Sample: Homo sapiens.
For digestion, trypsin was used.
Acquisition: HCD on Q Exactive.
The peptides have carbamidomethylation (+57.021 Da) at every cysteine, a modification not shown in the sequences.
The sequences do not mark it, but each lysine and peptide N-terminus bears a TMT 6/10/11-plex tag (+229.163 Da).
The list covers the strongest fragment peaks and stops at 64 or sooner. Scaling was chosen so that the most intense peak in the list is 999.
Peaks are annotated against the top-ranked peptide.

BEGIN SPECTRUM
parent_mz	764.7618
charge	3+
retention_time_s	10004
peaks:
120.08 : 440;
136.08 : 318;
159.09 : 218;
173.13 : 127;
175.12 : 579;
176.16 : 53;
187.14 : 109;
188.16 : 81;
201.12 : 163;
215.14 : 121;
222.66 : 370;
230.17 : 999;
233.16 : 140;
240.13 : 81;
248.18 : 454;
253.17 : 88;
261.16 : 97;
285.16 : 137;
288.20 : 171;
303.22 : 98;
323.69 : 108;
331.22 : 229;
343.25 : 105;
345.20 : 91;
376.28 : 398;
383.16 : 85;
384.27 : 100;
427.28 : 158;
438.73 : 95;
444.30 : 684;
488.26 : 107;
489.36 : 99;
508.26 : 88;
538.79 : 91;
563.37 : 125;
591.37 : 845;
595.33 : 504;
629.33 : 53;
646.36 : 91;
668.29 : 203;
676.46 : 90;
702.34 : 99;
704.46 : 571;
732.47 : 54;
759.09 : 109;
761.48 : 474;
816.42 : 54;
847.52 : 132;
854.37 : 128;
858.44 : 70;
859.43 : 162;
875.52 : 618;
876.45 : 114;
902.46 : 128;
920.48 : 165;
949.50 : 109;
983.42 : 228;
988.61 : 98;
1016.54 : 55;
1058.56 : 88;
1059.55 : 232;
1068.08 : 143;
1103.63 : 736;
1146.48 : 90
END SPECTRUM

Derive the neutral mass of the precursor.
The value is 2291.264 Da, the product of (m/z − 1.00728) and 3.

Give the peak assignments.
175.12,y1
222.66,y3++
646.36,y5
323.69,y5++
876.45,y7
438.73,y7++
488.26,y8++
538.79,y9++
595.33,y10++
331.22,b1
444.30,b2
591.37,b3
704.46,b4
761.48,b5
875.52,b6
988.61,b7
1103.63,b8
427.28,y3-NH3
629.33,y5-NH3
858.44,y7-H2O
859.43,y7-NH3
1058.56,y9-H2O
1059.55,y9-NH3
303.22,a1
563.37,a3
676.46,a4
847.52,a6
759.09,parent-NH3+++
173.13,internal-TV-CO
187.14,internal-IT-CO
201.12,internal-TV
215.14,internal-IT
233.16,internal-LF-CO
261.16,internal-LF
285.16,internal-LGN
120.08,imm F
230.17,intact tag

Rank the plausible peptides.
{"TLFLGNLDITVTESDLRR": "98%"}

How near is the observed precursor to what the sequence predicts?
Compared with the calculated m/z (764.7635), the error amounts to -2.3 ppm.